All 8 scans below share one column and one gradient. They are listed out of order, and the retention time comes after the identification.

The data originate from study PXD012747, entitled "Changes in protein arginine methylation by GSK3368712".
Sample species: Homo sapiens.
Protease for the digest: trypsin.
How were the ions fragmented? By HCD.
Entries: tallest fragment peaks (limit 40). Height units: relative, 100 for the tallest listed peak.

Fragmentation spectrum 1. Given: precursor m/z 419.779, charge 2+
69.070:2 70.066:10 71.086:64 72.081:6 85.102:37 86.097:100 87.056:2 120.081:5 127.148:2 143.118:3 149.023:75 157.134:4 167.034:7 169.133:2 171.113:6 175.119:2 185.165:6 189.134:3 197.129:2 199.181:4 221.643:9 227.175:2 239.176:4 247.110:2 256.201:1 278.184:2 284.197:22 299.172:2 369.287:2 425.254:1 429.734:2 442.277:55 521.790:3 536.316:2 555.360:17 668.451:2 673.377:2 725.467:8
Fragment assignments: y1 189.134, y4 442.277, y4^2+ 221.643, y5 555.360, y5^2+ 278.184, y6 668.451, y7 725.467, b2 171.113, b3 284.197, y4-17 425.254, a2 143.118, a3 256.201, int(PV-28) 169.133, int(PV) 197.129, int(IL-28) 199.181, int(IL) 227.175, imm. P 70.066, imm. V 72.081, imm. L/I 86.097
Proposed peptides:
- LGILPVGR(me): 0.99
tR = 45.9 min

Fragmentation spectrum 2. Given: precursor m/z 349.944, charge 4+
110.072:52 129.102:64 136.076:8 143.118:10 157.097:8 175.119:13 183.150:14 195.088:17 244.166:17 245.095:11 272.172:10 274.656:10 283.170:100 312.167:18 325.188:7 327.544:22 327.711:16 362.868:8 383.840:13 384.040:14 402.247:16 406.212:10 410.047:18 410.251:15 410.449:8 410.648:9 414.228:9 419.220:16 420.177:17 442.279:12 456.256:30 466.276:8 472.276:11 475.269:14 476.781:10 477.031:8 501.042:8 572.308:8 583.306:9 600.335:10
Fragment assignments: y1 175.119, y2 272.172, y4^2+ 283.170, y8^2+ 475.269, y9^3+ 362.868, y10^2+ 572.308, y11^3+ 414.228, b2 157.097, y4-17^2+ 274.656, a2 129.102, int(GH) 195.088, imm. H 110.072
Proposed peptides:
- GVPGHAVVDHRPR: 0.99
tR = 10.3 min

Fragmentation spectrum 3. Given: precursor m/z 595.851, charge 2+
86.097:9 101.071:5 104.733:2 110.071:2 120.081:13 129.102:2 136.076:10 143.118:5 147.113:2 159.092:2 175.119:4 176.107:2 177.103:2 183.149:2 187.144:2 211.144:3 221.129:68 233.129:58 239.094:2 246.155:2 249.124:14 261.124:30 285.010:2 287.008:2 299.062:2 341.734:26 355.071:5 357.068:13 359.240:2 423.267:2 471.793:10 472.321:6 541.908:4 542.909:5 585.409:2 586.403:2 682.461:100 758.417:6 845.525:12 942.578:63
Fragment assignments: y1 175.119, y2 246.155, y3 359.240, y4 472.321, y5 585.409, y6 682.461, y6^2+ 341.734, y7 845.525, y7^2+ 423.267, y8 942.578, y8^2+ 471.793, b2 249.124, a2 221.129, int(PL-28) 183.149, int(PL) 211.144, int(PY-28) 233.129, int(PY) 261.124, imm. L/I 86.097, imm. F 120.081, imm. Y 136.076
Proposed peptides:
- TFPYPLLLAR: 0.99
tR = 71.1 min

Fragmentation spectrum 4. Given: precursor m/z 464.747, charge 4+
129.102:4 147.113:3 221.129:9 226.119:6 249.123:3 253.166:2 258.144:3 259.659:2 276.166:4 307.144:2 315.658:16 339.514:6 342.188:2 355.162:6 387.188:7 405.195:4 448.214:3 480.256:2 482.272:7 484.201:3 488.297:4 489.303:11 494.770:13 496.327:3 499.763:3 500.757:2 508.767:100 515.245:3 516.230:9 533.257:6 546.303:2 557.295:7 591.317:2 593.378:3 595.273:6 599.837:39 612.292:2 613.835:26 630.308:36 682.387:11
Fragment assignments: y1 147.113, y3 405.195, y4 533.257, y5 630.308, y5^2+ 315.658, y11^2+ 591.317, b4 546.303, b8^2+ 480.256, b9^2+ 508.767, b9^3+ 339.514, b10^2+ 557.295, b11^2+ 613.835, y1-18 129.102, y2-18 258.144, y3-18 387.188, y4-18 515.245, y4-17 516.230, y5-18 612.292, y5-17^2+ 307.144, b2-17 253.166, b9-18^2+ 499.763, int(PQ) 226.119, int(GR(me)GG) 342.188, int(PQE) 355.162, int(PQEE) 484.201
Proposed peptides:
- LREFEGR(me)GGPLPQEEK: 0.99
tR = 23.1 min

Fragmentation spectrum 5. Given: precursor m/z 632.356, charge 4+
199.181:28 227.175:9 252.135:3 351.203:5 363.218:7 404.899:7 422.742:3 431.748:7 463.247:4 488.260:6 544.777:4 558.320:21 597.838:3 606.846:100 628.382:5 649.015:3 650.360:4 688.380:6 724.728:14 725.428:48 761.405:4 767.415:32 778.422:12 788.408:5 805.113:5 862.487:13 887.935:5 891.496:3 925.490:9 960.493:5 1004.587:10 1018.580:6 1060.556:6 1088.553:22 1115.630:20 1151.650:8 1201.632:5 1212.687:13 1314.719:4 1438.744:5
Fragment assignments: y6 628.382, y7 725.428, y7^2+ 363.218, y8 862.487, y8^2+ 431.748, y10 1018.580, y11 1115.630, y11^2+ 558.320, y12 1212.687, y12^2+ 606.846, y12^3+ 404.899, y13^2+ 688.380, y18^3+ 649.015, y20^3+ 724.728, y21^3+ 767.415, y22^3+ 805.113, b2 227.175, b9 1004.587, b10 1151.650, b11 1314.719, y8-18^2+ 422.742, y12-18^2+ 597.838, a2 199.181, int(PPG) 252.135, int(PPGV) 351.203, int(PPGVH) 488.260
Proposed peptides:
- LLQGR(me)PPLDFYPPGVHPSGLVPR: 0.99
tR = 58.9 min

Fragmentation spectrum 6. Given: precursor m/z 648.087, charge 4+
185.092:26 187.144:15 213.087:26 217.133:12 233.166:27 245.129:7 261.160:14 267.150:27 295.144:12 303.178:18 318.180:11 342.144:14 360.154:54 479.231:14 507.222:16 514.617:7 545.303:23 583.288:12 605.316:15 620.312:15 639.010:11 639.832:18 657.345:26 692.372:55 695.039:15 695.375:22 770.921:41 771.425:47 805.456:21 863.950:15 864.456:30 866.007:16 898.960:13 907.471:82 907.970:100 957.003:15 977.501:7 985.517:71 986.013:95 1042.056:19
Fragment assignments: y2 303.178, y4 545.303, y5 692.372, y6 805.456, y12^2+ 770.921, y14^2+ 863.950, y15^2+ 907.471, y15^3+ 605.316, y16^2+ 957.003, y17^2+ 985.517, y17^3+ 657.345, y18^2+ 1042.056, y18^3+ 695.039, b2 213.087, b3 360.154, b4 507.222, b5 620.312, y15-17^2+ 898.960, b3-18 342.144, a2 185.092, a4 479.231, int(PF-28) 217.133, int(FL-28) 233.166, int(PF) 245.129, int(FL) 261.160, int(FF-28) 267.150, int(FF) 295.144, int(FLG) 318.180, y18^3+ isotope 695.375, y12^2+ isotope 771.425, y14^2+ isotope 864.456, y15^2+ isotope 907.970, y17^2+ isotope 986.013
Proposed peptides:
- DPFFLGVSGEPR(me)FPSHLFLEQR: 0.99
tR = 73.7 min

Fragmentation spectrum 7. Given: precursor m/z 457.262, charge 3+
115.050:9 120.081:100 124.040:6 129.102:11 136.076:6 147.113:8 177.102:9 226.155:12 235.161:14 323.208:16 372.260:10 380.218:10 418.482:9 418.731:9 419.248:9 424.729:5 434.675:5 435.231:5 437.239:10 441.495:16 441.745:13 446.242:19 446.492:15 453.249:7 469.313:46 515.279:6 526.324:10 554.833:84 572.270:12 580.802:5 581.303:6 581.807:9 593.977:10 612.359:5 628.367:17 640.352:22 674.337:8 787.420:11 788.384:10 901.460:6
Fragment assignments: y1 147.113, y3 372.260, y4 469.313, y4^2+ 235.161, y11^2+ 526.324, y12^2+ 554.833, y13^2+ 628.367, y13^3+ 419.248, b2 115.050, b8 674.337, b10 788.384, b11 901.460, y1-18 129.102, int(PK) 226.155, int(PPK) 323.208, imm. F 120.081
Proposed peptides:
- GGFGAR(me)GGGGLPPKK: 0.99
tR = 15.2 min

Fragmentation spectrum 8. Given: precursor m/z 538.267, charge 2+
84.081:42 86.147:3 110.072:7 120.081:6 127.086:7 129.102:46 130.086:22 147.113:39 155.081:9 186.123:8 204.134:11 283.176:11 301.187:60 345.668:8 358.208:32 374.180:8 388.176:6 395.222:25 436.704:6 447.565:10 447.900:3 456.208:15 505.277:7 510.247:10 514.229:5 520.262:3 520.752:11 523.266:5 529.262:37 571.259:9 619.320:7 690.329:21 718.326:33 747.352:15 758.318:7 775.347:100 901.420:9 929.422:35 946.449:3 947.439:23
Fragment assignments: y1 147.113, y2 204.134, y3 301.187, y4 358.208, y5 505.277, y7 619.320, y8^2+ 395.222, b7 571.259, b8 718.326, b9 775.347, b9^2+ 388.176, b10^2+ 436.704, b11 929.422, y1-18 129.102, y1-17 130.086, y2-18 186.123, y3-18 283.176, b9-17 758.318, b11-18^2+ 456.208, a8 690.329, a9 747.352, precursor-18^2+ 529.262, int(GP-28) 127.086, int(GP) 155.081, imm. K-17 84.081, imm. F 120.081
Proposed peptides:
- GGGDR(me)GGFGPGK: 0.99
tR = 10.8 min